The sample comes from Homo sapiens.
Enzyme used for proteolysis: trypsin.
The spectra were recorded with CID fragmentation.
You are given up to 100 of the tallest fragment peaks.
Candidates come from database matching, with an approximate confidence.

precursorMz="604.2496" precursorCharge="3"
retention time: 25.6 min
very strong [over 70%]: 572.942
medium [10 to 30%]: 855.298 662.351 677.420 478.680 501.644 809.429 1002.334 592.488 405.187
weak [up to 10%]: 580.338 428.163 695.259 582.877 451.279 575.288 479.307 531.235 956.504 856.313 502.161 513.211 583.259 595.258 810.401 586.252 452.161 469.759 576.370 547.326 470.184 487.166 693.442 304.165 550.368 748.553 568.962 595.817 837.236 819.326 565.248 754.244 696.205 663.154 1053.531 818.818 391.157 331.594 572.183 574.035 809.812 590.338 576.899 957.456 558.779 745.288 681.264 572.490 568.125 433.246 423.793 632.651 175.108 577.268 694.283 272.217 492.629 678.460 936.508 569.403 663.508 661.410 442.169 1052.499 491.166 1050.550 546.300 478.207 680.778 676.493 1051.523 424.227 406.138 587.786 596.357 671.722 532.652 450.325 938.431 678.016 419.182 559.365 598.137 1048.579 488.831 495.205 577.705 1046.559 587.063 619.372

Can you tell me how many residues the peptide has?
Residue count: 12.

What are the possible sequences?
[TMTpro]-GANDFM[Oxidation]C[Carbamidomethyl]DEM[Oxidation]ER
Confidence: almost certain

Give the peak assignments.
304.17 [y2], 428.16 [y6 2+], 547.33 [b3], 662.35 [b4], 695.26 [y5], 809.43 [b5], 855.30 [y6], 856.31 [y6 isotope], 938.43 [b6-H2O], 1002.33 [y7], 1052.50 [b7-CH4SO]

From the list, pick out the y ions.
y2, y5, y6 and y7.

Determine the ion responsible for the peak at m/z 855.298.
That peak, m/z 855.298, is y6: the last 6 residues (CDEMER), charge 1+.

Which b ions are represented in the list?
b3, b4 and b5.